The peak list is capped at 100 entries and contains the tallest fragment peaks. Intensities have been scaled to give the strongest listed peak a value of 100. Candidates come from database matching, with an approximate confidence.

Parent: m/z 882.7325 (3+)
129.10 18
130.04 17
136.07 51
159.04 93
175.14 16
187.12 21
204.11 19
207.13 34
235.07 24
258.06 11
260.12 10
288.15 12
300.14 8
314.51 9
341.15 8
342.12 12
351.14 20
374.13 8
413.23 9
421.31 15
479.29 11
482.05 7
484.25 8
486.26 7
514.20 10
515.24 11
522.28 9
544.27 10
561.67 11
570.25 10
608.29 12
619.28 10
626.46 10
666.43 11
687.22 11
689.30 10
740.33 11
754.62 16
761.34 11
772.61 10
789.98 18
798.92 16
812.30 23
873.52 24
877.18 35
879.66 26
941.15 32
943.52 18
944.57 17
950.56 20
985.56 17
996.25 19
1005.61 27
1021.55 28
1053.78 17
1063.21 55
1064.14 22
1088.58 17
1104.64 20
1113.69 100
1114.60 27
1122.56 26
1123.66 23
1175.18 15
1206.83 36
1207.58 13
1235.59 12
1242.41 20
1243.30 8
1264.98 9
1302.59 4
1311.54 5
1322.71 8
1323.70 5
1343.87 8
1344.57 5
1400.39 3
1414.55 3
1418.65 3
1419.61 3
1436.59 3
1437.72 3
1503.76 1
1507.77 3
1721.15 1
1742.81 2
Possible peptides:
1. YAWTDEEEDANSLTADNLEKFGK - very strong, 99%
Mods: none; Molecular formula: C115H168N28O44; Matched intensity: 55%; Backbone bonds with an ion: 17 of 22; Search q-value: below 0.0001; Observed mass: 2645.176 Da
Fragment ions:
- y20++, 1113.69
- immonium W, 159.04
- y19++, 1063.21
- immonium Y, 136.07
- y21++, 1206.83
- a2, 207.13
- y17++, 941.15
- y9, 1021.55
- y18++, 1005.61
- y10, 1122.56
- b2, 235.07
- y15++, 812.30
- y10 13C, 1123.66
- y2-NH3, 187.12
- y8, 950.56
- y3, 351.14
- y20-H2O++ or y10-H2O, 1104.64
- y2, 204.11
- y1-H2O, 129.10
- y14++, 754.62
- b3, 421.31
- y5, 608.29
- y11, 1235.59
- y4, 479.29
- b5-H2O, 619.28
- b4, 522.28
- y12, 1322.71
- y12 13C, 1323.70
- y14, 1507.77
- y13 13C, 1437.72
- y13-NH3, 1419.61
- y13, 1436.59
- y13-H2O, 1418.65

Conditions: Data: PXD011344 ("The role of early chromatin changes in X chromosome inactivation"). The origin of the sample is Mus musculus. The sample: strain: TX1072 female embryonic stem cell line or derived clone; material: embryonic stem cell nuclear extract; extract: anti-FLAG immunoprecipitation, on-bead digest. Digestion protease: trypsin. Measured on Orbitrap Fusion (HCD). MS2 resolution: low (0.5 m/z tolerance).